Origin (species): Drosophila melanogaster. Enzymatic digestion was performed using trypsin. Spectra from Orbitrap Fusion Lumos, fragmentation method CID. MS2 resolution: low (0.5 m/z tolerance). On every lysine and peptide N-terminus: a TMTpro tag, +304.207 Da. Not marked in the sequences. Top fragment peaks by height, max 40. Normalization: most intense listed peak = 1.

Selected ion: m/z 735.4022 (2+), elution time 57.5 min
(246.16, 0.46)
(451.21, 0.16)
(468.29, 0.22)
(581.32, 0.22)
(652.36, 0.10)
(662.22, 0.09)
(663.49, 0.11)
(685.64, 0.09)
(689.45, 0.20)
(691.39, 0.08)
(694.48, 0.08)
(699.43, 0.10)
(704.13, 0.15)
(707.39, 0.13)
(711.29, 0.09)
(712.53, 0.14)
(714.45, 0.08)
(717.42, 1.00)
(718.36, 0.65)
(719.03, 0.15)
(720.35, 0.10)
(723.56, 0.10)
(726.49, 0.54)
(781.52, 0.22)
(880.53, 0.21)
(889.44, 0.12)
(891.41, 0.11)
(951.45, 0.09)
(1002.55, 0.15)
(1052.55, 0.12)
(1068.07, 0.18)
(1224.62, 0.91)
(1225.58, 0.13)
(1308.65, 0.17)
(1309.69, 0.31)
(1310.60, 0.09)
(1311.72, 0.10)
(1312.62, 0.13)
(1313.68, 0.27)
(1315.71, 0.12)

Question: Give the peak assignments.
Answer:
246.16  y2+
689.45  y7+
889.44  y9+
1002.55  y10+
468.29  b1+
581.32  b2+
652.36  b3+
781.52  b4+
880.53  b5+
951.45  b6+
1052.55  b7+
1224.62  b9+
726.49  p-H2O++
1225.58  b9+ iso1

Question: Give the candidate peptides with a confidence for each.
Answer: YLAEVATGDAR
Posterior probability: 0.99